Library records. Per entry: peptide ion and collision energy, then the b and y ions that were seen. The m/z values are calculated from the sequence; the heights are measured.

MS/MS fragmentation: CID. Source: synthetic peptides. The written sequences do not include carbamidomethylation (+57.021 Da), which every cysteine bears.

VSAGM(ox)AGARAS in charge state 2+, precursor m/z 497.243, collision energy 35
177.087	4	y2
187.108	11	b2
258.145	2	b3
315.166	3	b4
333.188	17	y3
340.163	6	y7(2+)
368.674	7	y8(2+)
404.225	76	y4
409.203	55	b9(2+)
444.721	100	b10(2+)
447.709	43	y10(2+)
461.247	57	y5
462.202	29	b5
532.284	47	y6
533.239	24	b6
590.260	4	b7
661.297	5	b8
679.319	15	y7
736.341	38	y8
807.378	37	y9
817.398	17	b9
888.436	2	b10
894.410	14	y10

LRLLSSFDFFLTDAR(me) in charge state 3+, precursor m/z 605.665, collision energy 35
189.135	4	y1
260.172	17	y2
270.192	2	b2
295.169	7	y5(2+)
335.716	1	b6(2+)
368.703	9	y6(2+)
375.199	40	y3
383.277	2	b3
409.250	2	b7(2+)
442.237	10	y7(2+)
466.764	7	b8(2+)
476.246	96	y4
496.361	8	b4
499.751	2	y8(2+)
540.298	31	b9(2+)
573.285	11	y9(2+)
583.393	16	b5
589.330	80	y5
613.832	25	b10(2+)
670.425	100	b6
720.898	51	b12(2+)
736.399	24	y6
773.401	1	y13(2+)
778.411	21	b13(2+)
813.930	4	b14(2+)
817.493	4	b7
851.452	9	y14(2+)
883.467	4	y7
932.520	9	b8
998.494	2	y8
1079.588	11	b9
1226.657	6	b10

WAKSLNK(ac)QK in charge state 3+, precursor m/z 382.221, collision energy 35
147.113	3	y1
258.124	8	b2
275.171	1	y2
336.706	2	y5(2+)
350.692	2	b6(2+)
444.269	40	y7(2+)
473.251	1	b4
479.788	100	y8(2+)
499.775	8	b8(2+)

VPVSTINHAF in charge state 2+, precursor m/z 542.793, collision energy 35
166.086	4	y1
197.128	12	b2
237.123	4	y2
296.197	10	b3
374.182	3	y3
383.229	3	b4
424.735	44	b8(2+)
444.732	4	y8(2+)
460.253	100	b9(2+)
484.277	16	b5
488.225	9	y4
493.259	98	y9(2+)
597.361	3	b6
601.309	9	y5
702.357	11	y6
711.404	5	b7
789.389	41	y7
848.462	10	b8
888.457	27	y8
919.500	4	b9
985.510	6	y9

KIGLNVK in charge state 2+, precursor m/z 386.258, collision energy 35
147.113	9	y1
242.186	6	b2
246.181	3	y2
299.208	1	b3
313.205	1	b6(2+)
322.211	2	y6(2+)
360.224	5	y3
412.292	2	b4
473.308	2	y4
526.335	3	b5
530.330	90	y5
625.403	24	b6
643.414	100	y6

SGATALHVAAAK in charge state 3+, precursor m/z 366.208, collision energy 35
145.061	16	b2
216.098	7	b3
289.187	1	y3
298.679	5	y6(2+)
317.146	2	b4
355.221	10	y7(2+)
360.224	1	y4
390.740	17	y8(2+)
441.264	66	y9(2+)
459.293	4	y5
476.782	100	y10(2+)
505.293	27	y11(2+)
596.352	3	y6
709.436	1	y7

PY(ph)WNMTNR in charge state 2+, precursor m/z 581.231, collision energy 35
175.119	3	y1
289.162	8	y2
341.090	51	b2
390.210	31	y3
411.190	1	y6(2+)
521.250	21	y4
527.169	18	b3
532.705	6	y7(2+)
635.293	35	y5
641.212	16	b4
772.252	15	b5
821.372	100	y6
873.300	2	b6
987.343	5	b7
1064.402	20	y7